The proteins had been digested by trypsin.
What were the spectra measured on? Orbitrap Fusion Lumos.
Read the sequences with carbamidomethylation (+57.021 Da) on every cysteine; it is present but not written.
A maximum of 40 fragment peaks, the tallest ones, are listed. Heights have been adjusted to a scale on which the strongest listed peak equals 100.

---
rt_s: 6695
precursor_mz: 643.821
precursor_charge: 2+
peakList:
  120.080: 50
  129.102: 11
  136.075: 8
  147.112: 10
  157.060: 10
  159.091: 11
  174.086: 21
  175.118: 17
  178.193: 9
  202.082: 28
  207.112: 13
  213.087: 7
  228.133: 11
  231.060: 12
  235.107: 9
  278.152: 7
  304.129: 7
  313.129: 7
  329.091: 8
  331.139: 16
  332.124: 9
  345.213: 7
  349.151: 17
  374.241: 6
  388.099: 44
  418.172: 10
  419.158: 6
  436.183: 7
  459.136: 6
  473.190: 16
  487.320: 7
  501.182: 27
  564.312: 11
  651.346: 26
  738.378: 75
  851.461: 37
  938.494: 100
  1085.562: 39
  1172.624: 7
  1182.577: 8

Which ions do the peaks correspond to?
immonium F (120.080), a2 (174.086), y1 (175.118), b2 (202.082), SF-CO internal (207.112), SF internal (235.107), b3-H2O (331.139), b3-NH3 (332.124), b3 (349.151), b4-H2O (418.172), b4-NH3 (419.158), b4 (436.183), y4 (564.312), y5 (651.346), y6 (738.378), y7 (851.461), y8 (938.494), y9 (1085.562)

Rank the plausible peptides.
NSFSLSSFLER (99%)

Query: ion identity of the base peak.
At m/z 938.494 the ion is y8, which denotes the last 8 residues (SLSSFLER), charge 1+.

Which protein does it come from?
Sorting nexin-25 (SNX25, Q9H3E2), residues 638 to 648.

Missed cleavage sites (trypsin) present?
The peptide contains none.

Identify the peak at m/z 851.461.
m/z 851.461 corresponds to y7, i.e. the last 7 residues (LSSFLER), charge 1+.